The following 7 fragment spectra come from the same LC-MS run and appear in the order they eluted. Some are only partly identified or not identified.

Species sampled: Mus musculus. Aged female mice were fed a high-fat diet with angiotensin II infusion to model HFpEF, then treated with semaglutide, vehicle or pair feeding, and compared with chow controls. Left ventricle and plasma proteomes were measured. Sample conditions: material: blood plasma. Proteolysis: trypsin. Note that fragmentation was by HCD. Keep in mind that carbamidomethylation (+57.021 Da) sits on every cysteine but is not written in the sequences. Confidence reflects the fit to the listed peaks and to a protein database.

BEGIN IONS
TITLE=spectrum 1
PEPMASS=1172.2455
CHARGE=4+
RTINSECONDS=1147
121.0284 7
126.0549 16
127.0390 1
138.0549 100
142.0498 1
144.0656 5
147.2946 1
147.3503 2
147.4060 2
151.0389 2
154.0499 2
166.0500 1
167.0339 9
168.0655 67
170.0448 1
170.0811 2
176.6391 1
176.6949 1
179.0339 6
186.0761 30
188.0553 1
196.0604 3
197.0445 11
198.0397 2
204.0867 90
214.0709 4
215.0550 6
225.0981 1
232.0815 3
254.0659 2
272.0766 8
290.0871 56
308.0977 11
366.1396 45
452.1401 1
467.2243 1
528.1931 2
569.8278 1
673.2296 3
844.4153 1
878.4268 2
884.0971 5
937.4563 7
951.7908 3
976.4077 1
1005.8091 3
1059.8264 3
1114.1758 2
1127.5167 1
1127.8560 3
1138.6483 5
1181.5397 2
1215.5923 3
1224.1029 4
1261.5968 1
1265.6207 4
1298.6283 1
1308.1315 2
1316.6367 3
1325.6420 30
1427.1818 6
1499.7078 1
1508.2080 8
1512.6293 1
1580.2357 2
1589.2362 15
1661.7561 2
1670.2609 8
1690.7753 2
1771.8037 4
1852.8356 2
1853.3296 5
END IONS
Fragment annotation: nothing assigned
Peptide call: none found

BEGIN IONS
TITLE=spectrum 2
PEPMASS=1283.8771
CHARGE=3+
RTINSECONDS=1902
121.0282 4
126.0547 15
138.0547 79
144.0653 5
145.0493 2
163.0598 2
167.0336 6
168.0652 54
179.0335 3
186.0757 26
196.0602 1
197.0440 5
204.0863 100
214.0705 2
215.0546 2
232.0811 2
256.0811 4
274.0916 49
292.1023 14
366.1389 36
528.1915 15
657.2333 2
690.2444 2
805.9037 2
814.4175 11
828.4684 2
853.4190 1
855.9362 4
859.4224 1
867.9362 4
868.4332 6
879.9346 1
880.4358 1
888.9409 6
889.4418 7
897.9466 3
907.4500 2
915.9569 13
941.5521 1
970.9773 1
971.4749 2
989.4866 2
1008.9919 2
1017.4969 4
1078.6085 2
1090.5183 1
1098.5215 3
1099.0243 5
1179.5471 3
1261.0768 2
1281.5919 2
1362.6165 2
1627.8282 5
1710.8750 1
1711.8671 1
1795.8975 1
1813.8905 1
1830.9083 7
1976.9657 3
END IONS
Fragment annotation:
HexNAc oxonium 204.0863
HexNAc fragment oxonium 138.0547
HexNAc-2H2O oxonium 168.0652
NeuAc-H2O oxonium 274.0916
HexHexNAc oxonium 366.1389
HexNAc-H2O oxonium 186.0757
Hex2HexNAc oxonium 528.1915
NeuAc oxonium 292.1023
Y1^2 915.9569
Y0^2 814.4175
Y1 1830.9083
Y3^2 isotope 1099.0243
HexNAc fragment oxonium 144.0653
Y0 1627.8282
Y2^2 1017.4969
Y4^2 1179.5471
Y1+Fuc 1976.9657
Y3^2 1098.5215
HexHexNAcNeuAc oxonium 657.2333
y9 1078.6085
y7 828.4684
y8 941.5521
Y2+Fuc^2 1090.5183
Peptide call: N(HexNAc4Hex6Fuc1NeuAc1)SSNFHLNQLQGLR (90%)

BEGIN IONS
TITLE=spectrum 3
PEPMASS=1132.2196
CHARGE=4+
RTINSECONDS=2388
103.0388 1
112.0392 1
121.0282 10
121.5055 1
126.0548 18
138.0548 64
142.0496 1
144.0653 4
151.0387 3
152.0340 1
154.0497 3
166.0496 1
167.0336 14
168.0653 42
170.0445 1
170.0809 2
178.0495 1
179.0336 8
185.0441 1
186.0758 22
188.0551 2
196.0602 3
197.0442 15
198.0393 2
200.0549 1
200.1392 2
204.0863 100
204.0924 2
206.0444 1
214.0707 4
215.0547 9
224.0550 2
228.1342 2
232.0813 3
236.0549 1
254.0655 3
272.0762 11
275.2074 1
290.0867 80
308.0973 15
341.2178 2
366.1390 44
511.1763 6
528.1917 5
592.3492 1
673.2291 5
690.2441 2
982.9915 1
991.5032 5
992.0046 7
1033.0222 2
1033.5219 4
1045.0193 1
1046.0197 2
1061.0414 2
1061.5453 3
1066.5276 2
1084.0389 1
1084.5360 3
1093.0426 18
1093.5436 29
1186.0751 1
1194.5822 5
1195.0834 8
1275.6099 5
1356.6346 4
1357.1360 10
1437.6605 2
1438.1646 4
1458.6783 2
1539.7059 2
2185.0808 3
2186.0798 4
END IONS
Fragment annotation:
HexNAc oxonium 204.0863
NeuGc-H2O oxonium 290.0867
HexNAc fragment oxonium 138.0548
HexHexNAc oxonium 366.1390
HexNAc-2H2O oxonium 168.0653
Y1^2 isotope 1093.5436
HexNAc-H2O oxonium 186.0758
Y1^2 1093.0426
NeuGc oxonium 308.0973
Y4^2 isotope 1357.1360
Y2^2 isotope 1195.0834
Y0^2 isotope 992.0046
Y3^2 1275.6099
Y0^2 991.5032
Hex2HexNAc oxonium 528.1917
Y2^2 1194.5822
Y5^2 isotope 1438.1646
Y1 isotope 2186.0798
HexNAc fragment oxonium 144.0653
Y4^2 1356.6346
Y1 2185.0808
Y5^2 1437.6605
b2 228.1342
b3 341.2178
a2 200.1392
y5 592.3492
y2 275.2074
Peptide call: NLINDYVSN(HexNAc4Hex5NeuGc3)QTQGM(ox)IKK (90%)

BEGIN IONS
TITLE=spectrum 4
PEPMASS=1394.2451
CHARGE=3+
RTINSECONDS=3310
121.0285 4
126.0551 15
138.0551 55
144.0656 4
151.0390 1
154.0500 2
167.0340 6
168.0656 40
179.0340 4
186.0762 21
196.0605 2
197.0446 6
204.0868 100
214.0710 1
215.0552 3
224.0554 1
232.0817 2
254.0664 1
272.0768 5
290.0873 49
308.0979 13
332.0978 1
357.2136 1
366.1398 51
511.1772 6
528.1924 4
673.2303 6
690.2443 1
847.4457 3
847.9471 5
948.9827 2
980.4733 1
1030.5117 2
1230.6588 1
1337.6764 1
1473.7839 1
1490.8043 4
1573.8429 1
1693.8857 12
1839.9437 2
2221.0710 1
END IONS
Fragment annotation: nothing assigned
Peptide call: unassigned

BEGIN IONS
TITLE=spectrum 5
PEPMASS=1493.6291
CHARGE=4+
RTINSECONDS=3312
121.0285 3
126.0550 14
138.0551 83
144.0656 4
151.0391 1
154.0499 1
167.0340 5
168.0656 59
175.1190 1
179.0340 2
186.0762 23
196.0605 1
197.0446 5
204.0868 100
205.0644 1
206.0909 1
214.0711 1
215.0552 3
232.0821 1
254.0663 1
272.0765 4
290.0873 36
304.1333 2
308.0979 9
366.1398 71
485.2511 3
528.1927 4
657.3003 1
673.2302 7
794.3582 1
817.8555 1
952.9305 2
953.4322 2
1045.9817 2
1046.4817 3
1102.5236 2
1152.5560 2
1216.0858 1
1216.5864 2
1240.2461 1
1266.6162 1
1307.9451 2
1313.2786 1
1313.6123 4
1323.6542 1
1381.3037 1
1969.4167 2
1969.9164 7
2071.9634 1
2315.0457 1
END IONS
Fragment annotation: nothing assigned
Peptide call: no confident match

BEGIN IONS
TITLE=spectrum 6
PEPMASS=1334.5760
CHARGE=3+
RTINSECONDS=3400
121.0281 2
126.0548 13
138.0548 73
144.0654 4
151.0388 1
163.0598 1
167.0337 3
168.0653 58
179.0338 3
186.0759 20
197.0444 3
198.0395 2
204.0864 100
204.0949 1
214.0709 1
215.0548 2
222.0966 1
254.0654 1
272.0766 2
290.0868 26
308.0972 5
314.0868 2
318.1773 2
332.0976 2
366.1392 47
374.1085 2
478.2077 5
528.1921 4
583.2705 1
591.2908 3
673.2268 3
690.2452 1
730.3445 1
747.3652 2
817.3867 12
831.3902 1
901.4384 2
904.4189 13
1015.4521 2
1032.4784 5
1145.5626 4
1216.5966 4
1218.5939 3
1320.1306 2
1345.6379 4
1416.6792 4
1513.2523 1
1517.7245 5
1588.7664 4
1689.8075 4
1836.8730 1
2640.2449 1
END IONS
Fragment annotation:
HexNAc oxonium 204.0864
HexNAc fragment oxonium 138.0548
HexNAc-2H2O oxonium 168.0653
HexHexNAc oxonium 366.1392
NeuGc-H2O oxonium 290.0868
HexNAc-H2O oxonium 186.0759
y8 904.4189
y7 817.3867
y9 1032.4784
NeuGc oxonium 308.0972
y14 1517.7245
y4 478.2077
Hex2HexNAc oxonium 528.1921
y11 1216.5966
y10 1145.5626
HexNAc fragment oxonium 144.0654
y16 1689.8075
y15 1588.7664
y12 1345.6379
y13 1416.6792
Y0^2 1218.5939
y5 591.2908
b7 747.3652
y3 318.1773
Y1^2 1320.1306
y9-NH3 1015.4521
b9-H2O 901.4384
b6-NH3 583.2705
y17 1836.8730
b8-NH3 831.3902
b7-NH3 730.3445
Peptide call: SLGEVN(HexNAc3Hex4NeuGc1)FTATAEALQSPELCGNK as its M+1 isotope (90%)

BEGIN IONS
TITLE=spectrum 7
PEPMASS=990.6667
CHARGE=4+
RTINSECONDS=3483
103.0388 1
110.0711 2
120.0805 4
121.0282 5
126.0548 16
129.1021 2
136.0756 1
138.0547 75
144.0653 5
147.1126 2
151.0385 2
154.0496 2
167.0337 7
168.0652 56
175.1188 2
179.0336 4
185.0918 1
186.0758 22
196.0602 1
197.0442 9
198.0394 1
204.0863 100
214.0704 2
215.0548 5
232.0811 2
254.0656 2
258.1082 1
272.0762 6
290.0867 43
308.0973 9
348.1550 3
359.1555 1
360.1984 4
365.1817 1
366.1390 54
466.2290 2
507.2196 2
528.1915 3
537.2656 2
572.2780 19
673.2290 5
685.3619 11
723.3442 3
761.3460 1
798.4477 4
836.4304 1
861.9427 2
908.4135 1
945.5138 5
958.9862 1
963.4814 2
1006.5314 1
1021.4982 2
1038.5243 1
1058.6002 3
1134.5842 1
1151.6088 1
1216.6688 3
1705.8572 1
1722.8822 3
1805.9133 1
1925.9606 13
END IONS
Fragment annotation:
HexNAc oxonium 204.0863
HexNAc fragment oxonium 138.0547
HexNAc-2H2O oxonium 168.0652
HexHexNAc oxonium 366.1390
NeuGc-H2O oxonium 290.0867
HexNAc-H2O oxonium 186.0758
y5 572.2780
Y1 1925.9606
y6 685.3619
NeuGc oxonium 308.0973
y8 945.5138
HexNAc fragment oxonium 144.0653
y3 360.1984
y7 798.4477
Imm-F 120.0805
Hex2HexNAc oxonium 528.1915
Y0 1722.8822
y11 1216.6688
y9 1058.6002
Y1^2 963.4814
b10-NH3 1021.4982
Y0^2 861.9427
b5 507.2196
y1 175.1188
b8-NH3 761.3460
b9-NH3 908.4135
Imm-Y 136.0756
b11 1151.6088
b10 1038.5243
b11-NH3 1134.5842
Peptide call: YTGN(HexNAc4Hex5NeuGc2)ASALFILPDQGR (90%)